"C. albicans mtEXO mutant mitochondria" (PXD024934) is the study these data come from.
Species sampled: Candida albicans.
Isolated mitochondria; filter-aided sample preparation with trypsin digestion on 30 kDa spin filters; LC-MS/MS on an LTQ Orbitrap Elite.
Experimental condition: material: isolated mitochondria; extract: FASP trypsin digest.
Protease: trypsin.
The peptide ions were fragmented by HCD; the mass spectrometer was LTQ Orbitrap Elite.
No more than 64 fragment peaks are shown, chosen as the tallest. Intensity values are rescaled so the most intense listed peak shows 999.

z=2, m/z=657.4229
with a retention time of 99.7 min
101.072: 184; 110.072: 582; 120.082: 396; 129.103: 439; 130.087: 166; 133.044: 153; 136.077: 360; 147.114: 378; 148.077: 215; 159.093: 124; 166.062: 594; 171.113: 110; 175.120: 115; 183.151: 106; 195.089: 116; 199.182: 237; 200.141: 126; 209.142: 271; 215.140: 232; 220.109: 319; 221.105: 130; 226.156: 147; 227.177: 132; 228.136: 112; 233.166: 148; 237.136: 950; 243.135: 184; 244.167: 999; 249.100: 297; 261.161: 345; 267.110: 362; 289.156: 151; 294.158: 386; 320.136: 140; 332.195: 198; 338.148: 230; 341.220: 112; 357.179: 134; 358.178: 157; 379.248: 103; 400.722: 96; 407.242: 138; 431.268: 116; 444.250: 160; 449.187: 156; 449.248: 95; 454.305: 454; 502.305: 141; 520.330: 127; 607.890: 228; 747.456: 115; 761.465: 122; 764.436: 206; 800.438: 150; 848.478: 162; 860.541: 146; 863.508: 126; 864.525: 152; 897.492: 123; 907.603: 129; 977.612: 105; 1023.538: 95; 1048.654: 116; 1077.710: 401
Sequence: VHGILVQLPLPK
Confidence: 99%
Runners-up: none
Modified residues: none; Chemical formula: C63H108N16O14; Error: +6.2 ppm; Matched intensity: 45%; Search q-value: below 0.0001; Protein's organism: Candida albicans; Order not shown by the fragments: V6-Q7, P9-L10
Matched peaks:
y(2)+	244.167
b(2)+	237.136
imm(H)	110.072
y(4)+	454.305
y(1)-H2O+	129.103
y(10)+	1077.710
b(3)+	294.158
y(1)+	147.114
a(2)+	209.142
y(11)++	607.890
imm(Q)	101.072
y(1)-NH3+	130.087
y(2)-H2O+	226.156
b(8)+	860.541
b(4)+	407.242
y(8)+	907.603
b(5)+	520.330
b(7)+	747.456
LVQ internal	341.220
a(4)+	379.248
Likely co-fragmented peptide: EHALLAYTLGVK, charge 2, m/z 657.88; its peaks: b(2)+ 267.110, b(3)+ 338.148, y(8)+ 864.525, y(9)+ 977.612, y(10)+ 1048.654